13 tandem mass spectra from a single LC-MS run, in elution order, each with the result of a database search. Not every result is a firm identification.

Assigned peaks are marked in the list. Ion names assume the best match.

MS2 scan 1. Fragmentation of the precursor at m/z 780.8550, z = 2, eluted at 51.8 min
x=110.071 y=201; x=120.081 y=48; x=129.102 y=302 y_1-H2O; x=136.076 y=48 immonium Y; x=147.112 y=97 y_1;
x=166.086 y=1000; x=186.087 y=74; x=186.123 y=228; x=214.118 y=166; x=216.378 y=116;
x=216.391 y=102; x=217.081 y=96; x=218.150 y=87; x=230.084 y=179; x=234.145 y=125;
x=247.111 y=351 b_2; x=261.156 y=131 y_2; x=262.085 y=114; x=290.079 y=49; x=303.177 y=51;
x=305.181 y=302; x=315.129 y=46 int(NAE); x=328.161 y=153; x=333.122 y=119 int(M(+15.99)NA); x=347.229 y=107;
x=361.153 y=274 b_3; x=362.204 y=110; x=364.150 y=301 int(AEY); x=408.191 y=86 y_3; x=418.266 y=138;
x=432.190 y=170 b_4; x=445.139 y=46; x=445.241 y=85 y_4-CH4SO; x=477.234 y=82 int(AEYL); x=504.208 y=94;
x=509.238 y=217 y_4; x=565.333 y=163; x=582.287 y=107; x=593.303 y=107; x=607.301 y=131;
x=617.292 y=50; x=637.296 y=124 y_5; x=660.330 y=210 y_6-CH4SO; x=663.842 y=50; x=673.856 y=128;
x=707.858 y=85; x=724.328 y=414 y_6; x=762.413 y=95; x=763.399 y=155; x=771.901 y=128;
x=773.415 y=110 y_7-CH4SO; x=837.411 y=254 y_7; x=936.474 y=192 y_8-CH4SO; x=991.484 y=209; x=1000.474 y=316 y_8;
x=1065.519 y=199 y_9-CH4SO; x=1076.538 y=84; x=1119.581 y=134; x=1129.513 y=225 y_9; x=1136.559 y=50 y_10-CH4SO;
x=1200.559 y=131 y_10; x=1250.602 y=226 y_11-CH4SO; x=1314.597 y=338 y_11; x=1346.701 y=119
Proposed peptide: VM(+15.99)NAEYLSQTM(+15.99)NK
Certainty: 99%
Calculated mass: 1559.6960 Da | Backbone bonds with an ion: 11 of 12 | Residues the ladder does not order: V1-M2

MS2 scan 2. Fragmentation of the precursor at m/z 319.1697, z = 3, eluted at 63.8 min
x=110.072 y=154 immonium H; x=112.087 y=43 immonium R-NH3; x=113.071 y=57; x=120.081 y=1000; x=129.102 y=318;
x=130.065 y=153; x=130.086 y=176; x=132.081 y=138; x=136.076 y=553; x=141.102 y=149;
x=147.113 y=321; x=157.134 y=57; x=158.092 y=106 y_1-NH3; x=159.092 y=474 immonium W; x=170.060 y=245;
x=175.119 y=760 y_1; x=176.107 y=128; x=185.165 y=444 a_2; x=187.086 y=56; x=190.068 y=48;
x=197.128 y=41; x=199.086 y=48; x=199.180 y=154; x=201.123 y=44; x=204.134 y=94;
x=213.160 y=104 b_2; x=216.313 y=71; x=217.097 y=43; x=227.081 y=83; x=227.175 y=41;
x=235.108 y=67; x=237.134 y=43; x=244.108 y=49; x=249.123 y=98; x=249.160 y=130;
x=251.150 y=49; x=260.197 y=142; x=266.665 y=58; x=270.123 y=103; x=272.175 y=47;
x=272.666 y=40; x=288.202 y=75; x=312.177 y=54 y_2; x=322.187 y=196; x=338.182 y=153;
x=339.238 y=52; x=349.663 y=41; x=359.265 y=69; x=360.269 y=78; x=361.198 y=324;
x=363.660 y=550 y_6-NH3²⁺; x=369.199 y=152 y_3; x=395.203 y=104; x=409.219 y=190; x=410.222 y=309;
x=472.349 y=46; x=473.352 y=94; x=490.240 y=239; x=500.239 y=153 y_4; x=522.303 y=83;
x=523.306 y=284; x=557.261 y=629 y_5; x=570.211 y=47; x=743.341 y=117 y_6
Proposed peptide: VIWGMGHR
Certainty: 99%
Calculated mass: 954.4858 Da | Backbone bonds with an ion: 6 of 7 | Residues the ladder does not order: V1-I2

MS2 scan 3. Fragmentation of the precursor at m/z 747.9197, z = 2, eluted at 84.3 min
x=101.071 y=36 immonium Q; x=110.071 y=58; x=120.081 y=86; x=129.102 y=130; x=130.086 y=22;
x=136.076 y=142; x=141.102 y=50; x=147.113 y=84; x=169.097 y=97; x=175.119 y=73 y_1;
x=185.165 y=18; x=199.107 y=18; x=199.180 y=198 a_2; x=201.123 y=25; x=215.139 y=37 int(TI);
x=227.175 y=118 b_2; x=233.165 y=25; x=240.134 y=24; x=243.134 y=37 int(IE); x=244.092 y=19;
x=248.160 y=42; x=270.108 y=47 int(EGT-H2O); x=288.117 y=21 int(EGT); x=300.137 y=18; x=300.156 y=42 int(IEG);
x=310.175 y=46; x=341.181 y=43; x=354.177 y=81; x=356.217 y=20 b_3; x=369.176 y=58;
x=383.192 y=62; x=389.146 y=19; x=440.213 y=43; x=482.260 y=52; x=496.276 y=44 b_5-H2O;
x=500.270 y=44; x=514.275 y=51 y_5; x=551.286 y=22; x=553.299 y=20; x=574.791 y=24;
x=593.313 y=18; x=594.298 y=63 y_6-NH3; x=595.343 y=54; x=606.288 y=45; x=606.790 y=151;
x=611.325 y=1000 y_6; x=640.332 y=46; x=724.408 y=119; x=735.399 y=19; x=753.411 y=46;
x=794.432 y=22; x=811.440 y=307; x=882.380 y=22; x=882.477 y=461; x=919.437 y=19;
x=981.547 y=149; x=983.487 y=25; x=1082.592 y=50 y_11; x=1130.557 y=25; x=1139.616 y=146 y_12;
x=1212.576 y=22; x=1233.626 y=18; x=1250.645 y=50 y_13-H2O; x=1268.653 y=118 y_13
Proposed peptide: LIEGTIASVPPQGGR
Certainty: 90%
Calculated mass: 1493.8202 Da | Backbone bonds with an ion: 6 of 14 | Residues the ladder does not order: T5-V9, P11-G14

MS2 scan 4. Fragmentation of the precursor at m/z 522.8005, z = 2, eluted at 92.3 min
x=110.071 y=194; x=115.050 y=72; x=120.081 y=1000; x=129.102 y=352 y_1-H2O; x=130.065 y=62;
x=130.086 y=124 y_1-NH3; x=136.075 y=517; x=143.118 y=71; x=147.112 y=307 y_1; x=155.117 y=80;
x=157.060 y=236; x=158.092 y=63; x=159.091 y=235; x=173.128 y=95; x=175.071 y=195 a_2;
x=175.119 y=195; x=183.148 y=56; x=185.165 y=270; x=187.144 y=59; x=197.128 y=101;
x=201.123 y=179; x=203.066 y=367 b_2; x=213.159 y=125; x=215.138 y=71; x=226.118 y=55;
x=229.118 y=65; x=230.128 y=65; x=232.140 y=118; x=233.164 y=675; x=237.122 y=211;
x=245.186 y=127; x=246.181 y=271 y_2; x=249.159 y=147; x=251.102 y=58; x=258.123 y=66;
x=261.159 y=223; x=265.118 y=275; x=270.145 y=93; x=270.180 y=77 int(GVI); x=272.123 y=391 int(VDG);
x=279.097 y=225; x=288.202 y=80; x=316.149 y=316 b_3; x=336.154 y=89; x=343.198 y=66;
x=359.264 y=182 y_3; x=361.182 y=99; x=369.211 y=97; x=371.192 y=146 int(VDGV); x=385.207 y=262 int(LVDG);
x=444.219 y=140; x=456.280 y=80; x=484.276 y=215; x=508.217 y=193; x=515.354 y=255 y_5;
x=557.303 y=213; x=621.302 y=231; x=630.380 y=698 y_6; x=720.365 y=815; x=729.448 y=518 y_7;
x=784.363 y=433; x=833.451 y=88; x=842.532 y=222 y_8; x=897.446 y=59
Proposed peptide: SDLVDGVIVK
Certainty: 99%
Calculated mass: 1043.5863 Da | Backbone bonds with an ion: 7 of 9 | Residues the ladder does not order: S1-D2, G6-V7

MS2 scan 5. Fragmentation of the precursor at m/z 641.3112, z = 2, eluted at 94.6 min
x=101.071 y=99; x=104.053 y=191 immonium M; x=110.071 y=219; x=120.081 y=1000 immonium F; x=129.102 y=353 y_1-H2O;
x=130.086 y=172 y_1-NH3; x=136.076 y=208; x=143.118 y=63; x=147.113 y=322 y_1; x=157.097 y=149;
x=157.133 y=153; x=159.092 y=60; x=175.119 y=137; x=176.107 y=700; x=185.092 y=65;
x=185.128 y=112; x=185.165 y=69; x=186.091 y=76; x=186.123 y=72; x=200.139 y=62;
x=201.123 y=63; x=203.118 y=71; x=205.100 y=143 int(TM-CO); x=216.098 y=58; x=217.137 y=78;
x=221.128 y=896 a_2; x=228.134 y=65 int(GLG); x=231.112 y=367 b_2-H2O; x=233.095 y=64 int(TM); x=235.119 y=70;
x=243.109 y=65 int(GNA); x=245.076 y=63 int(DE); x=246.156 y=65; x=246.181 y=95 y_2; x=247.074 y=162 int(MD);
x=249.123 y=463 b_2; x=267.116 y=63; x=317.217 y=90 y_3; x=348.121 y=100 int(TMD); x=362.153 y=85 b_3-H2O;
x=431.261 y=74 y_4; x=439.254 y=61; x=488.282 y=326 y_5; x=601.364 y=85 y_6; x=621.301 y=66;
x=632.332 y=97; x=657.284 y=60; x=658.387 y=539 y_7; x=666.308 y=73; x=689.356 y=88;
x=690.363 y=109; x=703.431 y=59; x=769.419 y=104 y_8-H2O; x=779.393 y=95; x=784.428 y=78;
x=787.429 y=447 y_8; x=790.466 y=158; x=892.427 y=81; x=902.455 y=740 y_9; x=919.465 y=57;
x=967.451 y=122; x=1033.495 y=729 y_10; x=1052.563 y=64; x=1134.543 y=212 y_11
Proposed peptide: FTMDEGLGNAVK
Certainty: 99%
Calculated mass: 1280.6071 Da | Backbone bonds with an ion: 11 of 11 | Residues the ladder does not order: none

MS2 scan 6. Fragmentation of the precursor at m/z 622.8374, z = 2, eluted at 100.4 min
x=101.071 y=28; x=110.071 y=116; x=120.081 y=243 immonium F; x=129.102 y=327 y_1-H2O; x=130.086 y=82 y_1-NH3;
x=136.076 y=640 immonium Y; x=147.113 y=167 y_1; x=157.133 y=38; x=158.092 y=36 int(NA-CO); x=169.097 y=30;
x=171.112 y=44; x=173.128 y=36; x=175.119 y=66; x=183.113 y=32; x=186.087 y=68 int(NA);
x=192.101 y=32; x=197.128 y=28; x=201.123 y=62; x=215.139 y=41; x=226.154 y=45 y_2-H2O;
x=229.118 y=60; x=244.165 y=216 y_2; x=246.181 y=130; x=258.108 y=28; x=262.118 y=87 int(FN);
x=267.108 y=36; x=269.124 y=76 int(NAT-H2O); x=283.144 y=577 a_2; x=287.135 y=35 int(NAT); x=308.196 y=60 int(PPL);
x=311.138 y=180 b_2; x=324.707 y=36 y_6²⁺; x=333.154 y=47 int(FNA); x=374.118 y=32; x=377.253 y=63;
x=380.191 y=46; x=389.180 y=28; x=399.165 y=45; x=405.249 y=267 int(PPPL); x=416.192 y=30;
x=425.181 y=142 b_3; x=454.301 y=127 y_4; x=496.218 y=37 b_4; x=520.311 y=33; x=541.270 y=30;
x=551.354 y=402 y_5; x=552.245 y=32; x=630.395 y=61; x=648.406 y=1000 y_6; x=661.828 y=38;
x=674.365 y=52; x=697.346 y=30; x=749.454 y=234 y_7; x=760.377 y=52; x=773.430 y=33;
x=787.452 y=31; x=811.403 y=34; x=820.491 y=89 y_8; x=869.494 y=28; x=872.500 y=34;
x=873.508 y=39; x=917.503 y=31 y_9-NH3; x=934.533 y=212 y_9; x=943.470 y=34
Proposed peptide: YFNATPPPLPK
Certainty: 99%
Calculated mass: 1243.6601 Da | Backbone bonds with an ion: 8 of 10 | Residues the ladder does not order: Y1-F2, P8-L9

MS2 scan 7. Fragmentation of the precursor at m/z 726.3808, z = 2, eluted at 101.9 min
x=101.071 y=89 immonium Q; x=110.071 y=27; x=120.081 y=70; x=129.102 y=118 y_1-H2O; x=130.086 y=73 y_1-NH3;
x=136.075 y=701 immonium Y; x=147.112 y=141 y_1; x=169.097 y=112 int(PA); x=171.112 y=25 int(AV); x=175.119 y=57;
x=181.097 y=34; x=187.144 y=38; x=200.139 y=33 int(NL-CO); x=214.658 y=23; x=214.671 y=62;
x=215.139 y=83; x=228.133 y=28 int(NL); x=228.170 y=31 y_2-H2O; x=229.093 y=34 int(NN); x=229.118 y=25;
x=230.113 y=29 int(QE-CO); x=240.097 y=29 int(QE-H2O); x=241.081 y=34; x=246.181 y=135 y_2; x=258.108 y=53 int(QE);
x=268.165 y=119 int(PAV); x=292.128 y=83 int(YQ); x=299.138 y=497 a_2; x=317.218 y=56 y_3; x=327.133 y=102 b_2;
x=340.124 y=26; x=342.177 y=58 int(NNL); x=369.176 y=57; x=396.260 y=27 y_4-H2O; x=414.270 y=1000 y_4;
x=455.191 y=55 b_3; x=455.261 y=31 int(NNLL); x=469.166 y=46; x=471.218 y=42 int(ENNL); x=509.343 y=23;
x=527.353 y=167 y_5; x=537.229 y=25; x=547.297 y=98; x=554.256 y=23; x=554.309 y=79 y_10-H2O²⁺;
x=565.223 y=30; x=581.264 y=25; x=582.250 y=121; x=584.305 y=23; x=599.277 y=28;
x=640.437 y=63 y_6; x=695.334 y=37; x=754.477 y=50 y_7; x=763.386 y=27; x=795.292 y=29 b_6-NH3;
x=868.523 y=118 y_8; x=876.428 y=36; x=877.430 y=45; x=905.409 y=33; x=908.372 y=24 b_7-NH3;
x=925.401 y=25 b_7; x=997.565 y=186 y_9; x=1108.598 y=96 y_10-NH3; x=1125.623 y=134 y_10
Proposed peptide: YYQENNLLPAVK
Certainty: 99%
Calculated mass: 1450.7456 Da | Backbone bonds with an ion: 10 of 11 | Residues the ladder does not order: none

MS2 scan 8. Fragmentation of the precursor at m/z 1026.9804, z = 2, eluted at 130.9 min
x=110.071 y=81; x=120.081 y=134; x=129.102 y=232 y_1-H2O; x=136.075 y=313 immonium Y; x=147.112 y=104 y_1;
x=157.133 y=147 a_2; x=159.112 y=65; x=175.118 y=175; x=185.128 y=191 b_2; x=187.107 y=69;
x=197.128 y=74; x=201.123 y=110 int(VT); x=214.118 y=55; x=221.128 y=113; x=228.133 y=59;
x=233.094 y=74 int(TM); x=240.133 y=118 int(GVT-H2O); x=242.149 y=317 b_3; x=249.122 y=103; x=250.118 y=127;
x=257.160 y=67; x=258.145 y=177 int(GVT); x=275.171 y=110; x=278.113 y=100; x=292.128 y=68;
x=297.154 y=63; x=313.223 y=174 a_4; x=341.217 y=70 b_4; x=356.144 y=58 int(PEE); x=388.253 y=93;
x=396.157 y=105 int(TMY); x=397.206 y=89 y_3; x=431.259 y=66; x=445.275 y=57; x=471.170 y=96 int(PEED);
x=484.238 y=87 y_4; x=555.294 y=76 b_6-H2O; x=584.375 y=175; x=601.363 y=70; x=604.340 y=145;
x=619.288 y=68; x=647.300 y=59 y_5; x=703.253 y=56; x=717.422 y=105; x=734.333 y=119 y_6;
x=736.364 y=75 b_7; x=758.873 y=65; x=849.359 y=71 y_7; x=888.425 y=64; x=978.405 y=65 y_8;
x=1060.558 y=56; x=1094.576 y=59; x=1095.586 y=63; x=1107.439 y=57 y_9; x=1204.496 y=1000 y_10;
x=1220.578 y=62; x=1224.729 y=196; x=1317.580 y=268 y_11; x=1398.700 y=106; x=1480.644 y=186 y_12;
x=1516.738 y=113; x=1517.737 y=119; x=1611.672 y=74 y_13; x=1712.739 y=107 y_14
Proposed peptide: ALGVTMYLPEEDSYSYSK
Certainty: 99%
Calculated mass: 2051.9398 Da | Backbone bonds with an ion: 15 of 17 | Residues the ladder does not order: A1-L2, Y16-S17

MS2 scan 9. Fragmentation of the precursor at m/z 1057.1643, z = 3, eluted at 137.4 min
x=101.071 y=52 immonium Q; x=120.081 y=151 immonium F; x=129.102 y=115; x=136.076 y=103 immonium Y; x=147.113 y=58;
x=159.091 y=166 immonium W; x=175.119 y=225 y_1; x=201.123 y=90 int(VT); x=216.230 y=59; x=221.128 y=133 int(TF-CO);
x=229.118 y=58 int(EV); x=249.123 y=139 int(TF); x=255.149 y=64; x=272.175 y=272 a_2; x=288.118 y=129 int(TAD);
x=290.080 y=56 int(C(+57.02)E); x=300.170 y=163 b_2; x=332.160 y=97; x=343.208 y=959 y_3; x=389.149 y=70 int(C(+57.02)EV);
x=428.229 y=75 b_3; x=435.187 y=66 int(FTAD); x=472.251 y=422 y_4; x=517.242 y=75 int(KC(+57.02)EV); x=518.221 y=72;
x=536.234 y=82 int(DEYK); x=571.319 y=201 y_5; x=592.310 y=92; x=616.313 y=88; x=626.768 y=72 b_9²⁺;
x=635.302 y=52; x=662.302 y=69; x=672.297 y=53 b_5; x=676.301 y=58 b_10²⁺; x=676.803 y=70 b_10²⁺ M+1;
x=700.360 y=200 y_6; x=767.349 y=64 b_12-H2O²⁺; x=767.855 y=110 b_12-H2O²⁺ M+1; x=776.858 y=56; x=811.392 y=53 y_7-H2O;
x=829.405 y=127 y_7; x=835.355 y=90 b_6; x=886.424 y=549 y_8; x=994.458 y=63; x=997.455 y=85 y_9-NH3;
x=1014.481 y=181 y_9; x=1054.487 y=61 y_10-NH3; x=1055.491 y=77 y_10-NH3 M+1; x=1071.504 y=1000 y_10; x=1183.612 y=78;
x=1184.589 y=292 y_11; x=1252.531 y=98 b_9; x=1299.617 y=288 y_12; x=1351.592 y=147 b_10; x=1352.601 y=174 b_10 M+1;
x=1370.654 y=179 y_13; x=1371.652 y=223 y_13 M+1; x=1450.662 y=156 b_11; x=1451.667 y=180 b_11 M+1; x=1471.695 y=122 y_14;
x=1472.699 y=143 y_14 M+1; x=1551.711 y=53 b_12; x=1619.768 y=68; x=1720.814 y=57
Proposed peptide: WLQDEYKC(+57.02)EVVTFTADLGQGEEVEPAR
Certainty: 85%
Runners-up: WLQDEYKC(+57.02)EVVTFTADIGQGEEVEPAR (15%)
The I/L forms fit the peaks equally well.
Calculated mass: 3168.4710 Da | Backbone bonds with an ion: 21 of 26 | Residues the ladder does not order: W1-L2, D4-E5, K7-E9, P25-A26

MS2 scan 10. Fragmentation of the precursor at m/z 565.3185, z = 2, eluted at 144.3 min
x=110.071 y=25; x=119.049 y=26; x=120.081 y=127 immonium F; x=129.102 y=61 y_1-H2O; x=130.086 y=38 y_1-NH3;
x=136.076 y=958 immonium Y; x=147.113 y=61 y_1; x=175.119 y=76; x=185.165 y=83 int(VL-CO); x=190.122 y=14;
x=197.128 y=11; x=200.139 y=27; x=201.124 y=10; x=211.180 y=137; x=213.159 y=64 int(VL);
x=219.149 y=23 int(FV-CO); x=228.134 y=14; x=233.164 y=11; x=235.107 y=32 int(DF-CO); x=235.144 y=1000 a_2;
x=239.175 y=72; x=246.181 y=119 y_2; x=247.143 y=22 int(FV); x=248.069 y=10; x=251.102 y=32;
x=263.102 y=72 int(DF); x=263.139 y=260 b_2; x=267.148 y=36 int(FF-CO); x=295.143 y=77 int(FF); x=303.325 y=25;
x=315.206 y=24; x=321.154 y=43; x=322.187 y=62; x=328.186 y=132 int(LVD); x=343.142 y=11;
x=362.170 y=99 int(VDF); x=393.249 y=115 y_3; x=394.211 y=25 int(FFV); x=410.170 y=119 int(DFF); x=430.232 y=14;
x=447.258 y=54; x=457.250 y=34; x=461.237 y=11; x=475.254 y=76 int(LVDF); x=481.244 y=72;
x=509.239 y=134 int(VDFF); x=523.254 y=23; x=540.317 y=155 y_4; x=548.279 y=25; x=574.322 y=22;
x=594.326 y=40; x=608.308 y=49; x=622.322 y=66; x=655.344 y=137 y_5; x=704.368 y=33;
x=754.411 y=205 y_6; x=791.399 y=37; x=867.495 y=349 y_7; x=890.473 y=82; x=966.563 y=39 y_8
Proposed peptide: YVLVDFFVK
Certainty: 99%
Calculated mass: 1128.6219 Da | Backbone bonds with an ion: 8 of 8 | Residues the ladder does not order: none

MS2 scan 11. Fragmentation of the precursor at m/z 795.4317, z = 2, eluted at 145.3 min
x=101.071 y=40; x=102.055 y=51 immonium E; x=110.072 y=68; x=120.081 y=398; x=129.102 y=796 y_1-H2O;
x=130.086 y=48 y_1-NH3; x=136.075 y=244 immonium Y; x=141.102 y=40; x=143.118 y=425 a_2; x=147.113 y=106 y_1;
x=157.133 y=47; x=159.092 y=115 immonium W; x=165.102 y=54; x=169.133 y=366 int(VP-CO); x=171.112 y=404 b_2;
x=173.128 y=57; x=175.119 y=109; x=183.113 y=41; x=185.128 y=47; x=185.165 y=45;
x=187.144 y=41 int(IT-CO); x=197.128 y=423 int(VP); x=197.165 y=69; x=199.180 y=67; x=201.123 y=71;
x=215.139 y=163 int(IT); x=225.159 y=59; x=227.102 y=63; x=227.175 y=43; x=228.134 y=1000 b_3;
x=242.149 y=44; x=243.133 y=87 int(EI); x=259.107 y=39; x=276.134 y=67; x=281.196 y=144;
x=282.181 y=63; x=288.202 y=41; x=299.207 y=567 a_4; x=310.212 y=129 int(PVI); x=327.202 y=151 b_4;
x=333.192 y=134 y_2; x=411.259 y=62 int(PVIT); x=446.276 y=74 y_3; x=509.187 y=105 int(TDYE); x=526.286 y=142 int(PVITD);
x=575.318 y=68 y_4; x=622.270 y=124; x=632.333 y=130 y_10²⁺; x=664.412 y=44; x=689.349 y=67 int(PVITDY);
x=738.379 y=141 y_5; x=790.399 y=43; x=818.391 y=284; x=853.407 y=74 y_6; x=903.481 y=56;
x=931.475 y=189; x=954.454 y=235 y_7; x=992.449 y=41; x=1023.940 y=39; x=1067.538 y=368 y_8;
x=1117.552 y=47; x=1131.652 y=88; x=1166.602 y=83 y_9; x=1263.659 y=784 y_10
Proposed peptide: GIGVPVITDYEIWK
Certainty: 80%
Runners-up: GIGVPVITDYELWK (20%)
The I/L forms fit the peaks equally well.

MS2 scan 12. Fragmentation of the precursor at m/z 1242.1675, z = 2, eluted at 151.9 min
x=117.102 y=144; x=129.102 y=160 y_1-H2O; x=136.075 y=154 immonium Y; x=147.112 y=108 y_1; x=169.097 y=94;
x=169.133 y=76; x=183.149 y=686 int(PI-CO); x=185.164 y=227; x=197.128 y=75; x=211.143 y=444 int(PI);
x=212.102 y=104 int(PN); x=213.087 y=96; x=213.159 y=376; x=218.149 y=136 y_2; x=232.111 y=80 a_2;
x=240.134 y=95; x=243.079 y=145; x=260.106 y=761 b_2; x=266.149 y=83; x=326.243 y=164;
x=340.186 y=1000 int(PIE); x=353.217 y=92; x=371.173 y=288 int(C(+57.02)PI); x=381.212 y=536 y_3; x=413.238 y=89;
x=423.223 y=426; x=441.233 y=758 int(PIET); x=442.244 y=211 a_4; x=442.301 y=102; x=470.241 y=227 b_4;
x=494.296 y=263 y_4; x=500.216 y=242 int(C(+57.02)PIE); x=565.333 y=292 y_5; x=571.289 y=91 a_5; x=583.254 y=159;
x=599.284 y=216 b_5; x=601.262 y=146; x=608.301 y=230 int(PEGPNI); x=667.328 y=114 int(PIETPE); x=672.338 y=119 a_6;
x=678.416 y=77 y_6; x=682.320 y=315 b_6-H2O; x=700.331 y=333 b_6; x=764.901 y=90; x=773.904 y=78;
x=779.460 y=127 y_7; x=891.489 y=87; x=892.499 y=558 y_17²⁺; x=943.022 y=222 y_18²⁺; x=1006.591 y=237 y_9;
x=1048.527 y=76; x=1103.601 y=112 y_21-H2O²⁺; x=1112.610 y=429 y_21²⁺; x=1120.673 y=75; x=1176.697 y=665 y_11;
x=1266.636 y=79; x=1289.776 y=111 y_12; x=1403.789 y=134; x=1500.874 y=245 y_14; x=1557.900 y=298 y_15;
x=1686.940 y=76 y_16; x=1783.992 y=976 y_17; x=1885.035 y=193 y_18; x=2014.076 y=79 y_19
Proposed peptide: VC(+57.02)PIETPEGPNIGLINTLAIYAK
Certainty: 99%
Calculated mass: 2482.3141 Da | Backbone bonds with an ion: 17 of 22 | Residues the ladder does not order: V1-C2, P3-I4, P10-N11, G13-L14, I15-N16

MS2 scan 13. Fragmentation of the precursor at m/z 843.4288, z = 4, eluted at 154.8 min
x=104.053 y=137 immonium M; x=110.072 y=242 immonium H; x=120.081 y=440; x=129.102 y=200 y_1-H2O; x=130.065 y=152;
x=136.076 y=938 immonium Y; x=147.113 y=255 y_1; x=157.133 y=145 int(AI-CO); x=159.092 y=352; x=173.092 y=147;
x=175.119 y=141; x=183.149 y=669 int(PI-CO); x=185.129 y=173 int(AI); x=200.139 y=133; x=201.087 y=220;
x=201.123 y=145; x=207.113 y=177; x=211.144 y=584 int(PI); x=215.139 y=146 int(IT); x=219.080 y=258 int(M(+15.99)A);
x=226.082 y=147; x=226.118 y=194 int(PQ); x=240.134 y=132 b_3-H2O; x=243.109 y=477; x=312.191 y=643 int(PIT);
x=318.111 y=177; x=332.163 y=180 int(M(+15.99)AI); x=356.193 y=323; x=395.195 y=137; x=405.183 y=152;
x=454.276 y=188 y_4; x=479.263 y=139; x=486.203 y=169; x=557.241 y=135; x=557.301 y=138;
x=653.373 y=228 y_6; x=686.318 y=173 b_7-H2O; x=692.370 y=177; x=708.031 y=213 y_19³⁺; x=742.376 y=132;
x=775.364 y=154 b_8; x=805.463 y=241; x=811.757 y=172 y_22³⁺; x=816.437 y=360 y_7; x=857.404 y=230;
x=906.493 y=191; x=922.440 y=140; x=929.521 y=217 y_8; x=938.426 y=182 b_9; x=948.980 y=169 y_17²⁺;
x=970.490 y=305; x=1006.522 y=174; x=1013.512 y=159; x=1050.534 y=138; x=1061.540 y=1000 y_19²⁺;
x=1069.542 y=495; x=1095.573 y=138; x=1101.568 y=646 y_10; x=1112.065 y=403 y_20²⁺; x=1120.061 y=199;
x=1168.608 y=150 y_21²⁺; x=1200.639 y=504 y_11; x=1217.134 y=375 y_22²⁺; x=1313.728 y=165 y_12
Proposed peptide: ASVDM(+15.99)AIAYPITPQSEVMHLVGDIYAQGHIK
Certainty: 90%
Calculated mass: 3369.6737 Da | Backbone bonds with an ion: 14 of 30 | Residues the ladder does not order: A1-A8, P13-Q14, S15-H19, G22-D23, A26-Q27, G28-I30

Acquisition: Sample details: organism: microbial mat metagenome (Epsilon- and Gammaproteobacteria); material: filamentous microbial biofilm; setting: shallow-water marine gas vent, about 3 m depth; extract: total protein, Laemmli buffer and urea, in-gel trypsin digest; method: label-free nanoLC-MS/MS, C18, Q Exactive HF, data-dependent acquisition. Protease: trypsin.